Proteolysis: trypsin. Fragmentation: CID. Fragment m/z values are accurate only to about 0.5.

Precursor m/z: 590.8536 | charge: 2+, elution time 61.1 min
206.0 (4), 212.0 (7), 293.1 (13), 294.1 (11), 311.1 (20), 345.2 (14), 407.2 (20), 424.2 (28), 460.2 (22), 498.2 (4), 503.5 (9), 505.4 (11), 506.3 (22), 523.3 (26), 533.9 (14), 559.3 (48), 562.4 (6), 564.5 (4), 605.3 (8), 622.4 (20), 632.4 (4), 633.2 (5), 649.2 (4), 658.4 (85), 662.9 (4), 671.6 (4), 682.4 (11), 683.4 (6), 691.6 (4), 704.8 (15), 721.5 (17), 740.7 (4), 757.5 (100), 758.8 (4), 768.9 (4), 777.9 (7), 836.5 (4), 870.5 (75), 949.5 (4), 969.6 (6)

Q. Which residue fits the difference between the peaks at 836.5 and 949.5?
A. The gap amounts to 113.0; the matching residue is leucine or isoleucine (L/I) at residue mass 113.1.

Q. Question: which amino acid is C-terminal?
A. It is arginine (R).

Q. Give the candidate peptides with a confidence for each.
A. NPVLVVVDLGR, 0.99

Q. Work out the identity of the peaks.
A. 345.2 y3+; 460.2 y4+; 559.3 y5+; 658.4 y6+; 757.5 y7+; 870.5 y8+; 969.6 y9+; 533.9 y10++; 212.0 b2+; 311.1 b3+; 424.2 b4+; 523.3 b5+; 622.4 b6+; 721.5 b7+; 836.5 b8+; 949.5 b9+; 293.1 b3-H2O+; 407.2 b4-NH3+; 505.4 b5-H2O+; 506.3 b5-NH3+

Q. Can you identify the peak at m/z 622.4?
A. The peak at m/z 622.4 is b6+: the first 6 residues (NPVLVV), charge 1+.

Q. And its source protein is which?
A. Vacuolar protein sorting 13D (Vps13d, B1ART2, Mus musculus), residues 729 to 739; number of other genes with the same peptide: 2.